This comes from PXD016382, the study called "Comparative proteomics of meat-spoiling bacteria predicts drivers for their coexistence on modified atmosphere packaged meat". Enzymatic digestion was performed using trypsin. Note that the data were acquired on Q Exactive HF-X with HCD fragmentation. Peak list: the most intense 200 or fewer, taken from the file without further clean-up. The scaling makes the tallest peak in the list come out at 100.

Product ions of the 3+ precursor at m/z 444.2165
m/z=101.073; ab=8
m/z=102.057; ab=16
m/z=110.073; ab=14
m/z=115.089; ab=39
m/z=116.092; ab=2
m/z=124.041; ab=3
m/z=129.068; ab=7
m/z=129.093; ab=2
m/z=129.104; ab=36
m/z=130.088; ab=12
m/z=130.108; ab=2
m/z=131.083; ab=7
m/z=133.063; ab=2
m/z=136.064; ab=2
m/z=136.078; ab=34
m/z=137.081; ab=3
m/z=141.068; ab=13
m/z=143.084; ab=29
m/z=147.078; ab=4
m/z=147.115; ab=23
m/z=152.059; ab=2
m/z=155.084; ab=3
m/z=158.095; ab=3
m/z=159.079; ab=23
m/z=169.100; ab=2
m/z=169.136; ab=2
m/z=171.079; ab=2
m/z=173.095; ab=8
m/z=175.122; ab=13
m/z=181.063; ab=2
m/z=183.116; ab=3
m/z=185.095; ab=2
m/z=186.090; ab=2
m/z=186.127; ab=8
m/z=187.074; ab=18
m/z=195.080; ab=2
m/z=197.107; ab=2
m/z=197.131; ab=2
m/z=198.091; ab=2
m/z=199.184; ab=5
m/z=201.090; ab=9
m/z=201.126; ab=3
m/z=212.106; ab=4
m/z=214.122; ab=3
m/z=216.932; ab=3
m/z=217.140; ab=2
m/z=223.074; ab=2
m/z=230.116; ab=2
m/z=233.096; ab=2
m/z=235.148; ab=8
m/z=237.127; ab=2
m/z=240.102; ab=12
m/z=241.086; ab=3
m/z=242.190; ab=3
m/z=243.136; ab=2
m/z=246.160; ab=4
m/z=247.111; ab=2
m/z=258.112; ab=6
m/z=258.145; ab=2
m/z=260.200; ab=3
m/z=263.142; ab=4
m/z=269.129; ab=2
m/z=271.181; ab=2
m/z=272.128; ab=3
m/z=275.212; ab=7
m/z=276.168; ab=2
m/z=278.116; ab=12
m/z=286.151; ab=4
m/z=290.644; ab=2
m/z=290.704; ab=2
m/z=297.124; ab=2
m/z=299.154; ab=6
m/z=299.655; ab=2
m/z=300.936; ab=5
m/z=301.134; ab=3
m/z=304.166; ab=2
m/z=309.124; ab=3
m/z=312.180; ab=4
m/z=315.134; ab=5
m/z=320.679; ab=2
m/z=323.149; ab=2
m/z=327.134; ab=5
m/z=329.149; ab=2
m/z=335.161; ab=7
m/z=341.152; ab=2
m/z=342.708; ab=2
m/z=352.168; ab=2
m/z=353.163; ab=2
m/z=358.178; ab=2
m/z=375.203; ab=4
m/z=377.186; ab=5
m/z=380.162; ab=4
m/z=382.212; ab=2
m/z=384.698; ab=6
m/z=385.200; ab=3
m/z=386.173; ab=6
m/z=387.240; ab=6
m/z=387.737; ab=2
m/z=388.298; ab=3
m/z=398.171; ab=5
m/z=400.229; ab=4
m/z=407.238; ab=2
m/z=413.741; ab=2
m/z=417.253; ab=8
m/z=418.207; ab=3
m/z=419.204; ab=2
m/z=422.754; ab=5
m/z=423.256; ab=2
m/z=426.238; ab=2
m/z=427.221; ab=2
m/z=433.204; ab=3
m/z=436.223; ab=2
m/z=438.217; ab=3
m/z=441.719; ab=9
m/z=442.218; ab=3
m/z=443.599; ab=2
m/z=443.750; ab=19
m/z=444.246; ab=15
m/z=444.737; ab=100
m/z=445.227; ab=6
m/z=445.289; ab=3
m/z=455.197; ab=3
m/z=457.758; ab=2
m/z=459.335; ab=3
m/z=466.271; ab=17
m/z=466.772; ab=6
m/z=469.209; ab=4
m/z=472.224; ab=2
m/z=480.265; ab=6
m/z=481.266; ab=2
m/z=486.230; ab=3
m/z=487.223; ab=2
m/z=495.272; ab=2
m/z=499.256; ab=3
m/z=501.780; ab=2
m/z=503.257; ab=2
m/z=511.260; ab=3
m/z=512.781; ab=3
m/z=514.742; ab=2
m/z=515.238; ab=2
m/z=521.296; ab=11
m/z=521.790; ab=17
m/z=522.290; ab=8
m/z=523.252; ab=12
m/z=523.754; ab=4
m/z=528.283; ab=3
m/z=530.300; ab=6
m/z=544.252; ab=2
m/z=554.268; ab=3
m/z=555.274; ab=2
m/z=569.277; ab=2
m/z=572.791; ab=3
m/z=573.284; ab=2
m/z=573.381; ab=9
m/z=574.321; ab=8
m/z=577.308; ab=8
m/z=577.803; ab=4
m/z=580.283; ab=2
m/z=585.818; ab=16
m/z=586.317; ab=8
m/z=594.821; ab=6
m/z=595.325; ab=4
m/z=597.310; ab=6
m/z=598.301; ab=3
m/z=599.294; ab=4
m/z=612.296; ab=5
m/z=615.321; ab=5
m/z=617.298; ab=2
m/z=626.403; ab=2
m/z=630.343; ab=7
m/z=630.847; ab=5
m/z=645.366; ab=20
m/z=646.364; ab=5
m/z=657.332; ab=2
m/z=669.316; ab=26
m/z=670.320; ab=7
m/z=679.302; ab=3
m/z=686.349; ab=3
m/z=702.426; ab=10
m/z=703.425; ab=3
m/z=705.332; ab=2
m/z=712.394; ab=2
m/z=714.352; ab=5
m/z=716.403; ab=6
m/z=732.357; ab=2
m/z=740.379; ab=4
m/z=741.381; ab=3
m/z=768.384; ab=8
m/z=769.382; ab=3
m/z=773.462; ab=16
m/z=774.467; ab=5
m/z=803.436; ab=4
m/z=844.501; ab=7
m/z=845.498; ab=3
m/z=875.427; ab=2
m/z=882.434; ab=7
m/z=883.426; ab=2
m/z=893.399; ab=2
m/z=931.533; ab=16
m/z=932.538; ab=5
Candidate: GEVYNVGGHNER (0.99)
Mods: none | Formula: C55H83N19O20 | Theoretical neutral mass: 1329.6062 Da | Mass error: +16.1 ppm | Bonds covered: 9 of 11 | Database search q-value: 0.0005 | Neutral mass: 1329.628 Da | Order not fixed by the main ion series: G1-E2, G8-H9
Annotation: imm E = 102.057 | imm H = 110.073 | imm Y = 136.078 | imm Y iso1 = 137.081 | y1-NH3 = 158.095 | a2 = 159.079 | y1 = 175.122 | b2 = 187.074 | internal VGG = 214.122 | a3 = 258.145 | y2 = 304.166 | y6^2 = 335.161 | internal VYN = 377.186 | y7^2 = 384.698 | y7^2 iso1 = 385.200 | y3 = 418.207 | y8-NH3^2 = 433.204 | precursor-H2O^3 = 438.217 | y8^2 = 441.719 | y8^2 iso1 = 442.218 | y9-NH3^2 = 514.742 | y9^2 = 523.252 | y9^2 iso1 = 523.754 | y10^2 = 572.791 | y5 = 612.296 | y6 = 669.316 | y6 iso1 = 670.320 | y7 = 768.384 | y7 iso1 = 769.382 | y8 = 882.434
Likely interfering peptide: KAAEQSAAENALK (3+), giving y1 = 147.115 | y2 = 260.200 | b3 = 271.181 | b5 = 528.283 | b6 = 615.321 | y6 = 645.366 | y7 = 716.403 | y8 = 803.436